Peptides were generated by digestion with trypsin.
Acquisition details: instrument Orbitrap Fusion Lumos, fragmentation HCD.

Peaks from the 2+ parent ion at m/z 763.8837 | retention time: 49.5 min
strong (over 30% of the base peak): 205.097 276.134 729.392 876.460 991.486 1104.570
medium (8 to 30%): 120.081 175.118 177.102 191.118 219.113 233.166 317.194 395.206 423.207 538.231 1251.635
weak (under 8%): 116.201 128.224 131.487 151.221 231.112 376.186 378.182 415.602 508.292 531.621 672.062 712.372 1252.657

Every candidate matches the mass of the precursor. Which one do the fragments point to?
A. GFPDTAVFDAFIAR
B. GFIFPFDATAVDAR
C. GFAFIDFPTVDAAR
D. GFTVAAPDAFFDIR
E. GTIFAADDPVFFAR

Answer: C (GFAFIDFPTVDAAR).

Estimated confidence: high
Peaks accounted for:
m/z 991.49: y9
m/z 729.39: y7
m/z 876.46: y8
m/z 276.13: b3
m/z 1104.57: y10
m/z 205.10: b2
m/z 120.08: immonium F
m/z 177.10: a2
m/z 317.19: y3
m/z 423.21: b4
m/z 1251.64: y11
m/z 191.12: internal-FA-CO
m/z 175.12: y1
m/z 219.11: internal-FA
m/z 395.21: a4
m/z 376.19: internal-FID